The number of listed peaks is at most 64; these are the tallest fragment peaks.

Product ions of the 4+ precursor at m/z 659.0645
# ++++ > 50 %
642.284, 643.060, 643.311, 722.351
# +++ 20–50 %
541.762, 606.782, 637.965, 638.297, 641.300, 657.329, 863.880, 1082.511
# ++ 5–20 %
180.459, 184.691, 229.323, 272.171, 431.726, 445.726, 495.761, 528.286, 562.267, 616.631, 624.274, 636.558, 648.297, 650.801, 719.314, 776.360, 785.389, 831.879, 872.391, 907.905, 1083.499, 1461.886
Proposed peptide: TTERPHPAQEEM[Oxidation]KPAEQEQQPR
Confidence in the match: 0.90
PTMs: oxidation on M12
Monoisotopic mass: 2632.2300 Da
Explained intensity: 62%
Bonds covered: 8 of 21
Observed mass: 2632.229 Da
Order taken from the database: T1-H6, Q9-K13, P14-E16, P21-R22
Assignments:
mz,ion
272.171,y2
528.286,y4
657.329,y5
785.389,y6
1082.511,y9
541.762,y9^2
872.391,y14^2
907.905,y15^2
637.965,y16^3
722.351,b6
445.726,b8^2
776.360,b13^2
863.880,y14-NH3^2
643.060,p-CH4SO^4
638.297,y16^3 M+1
643.311,p-CH4SO^4 M+1

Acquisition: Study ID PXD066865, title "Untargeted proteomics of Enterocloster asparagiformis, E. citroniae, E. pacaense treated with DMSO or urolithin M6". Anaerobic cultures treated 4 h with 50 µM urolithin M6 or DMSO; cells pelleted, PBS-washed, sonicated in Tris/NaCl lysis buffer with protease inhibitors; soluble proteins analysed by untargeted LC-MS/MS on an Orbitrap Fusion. The sample: material: cell lysate; treatment: vehicle (DMSO); time: 4 h. Peptides were generated by digestion with trypsin. The instrument in this experiment was Orbitrap Fusion.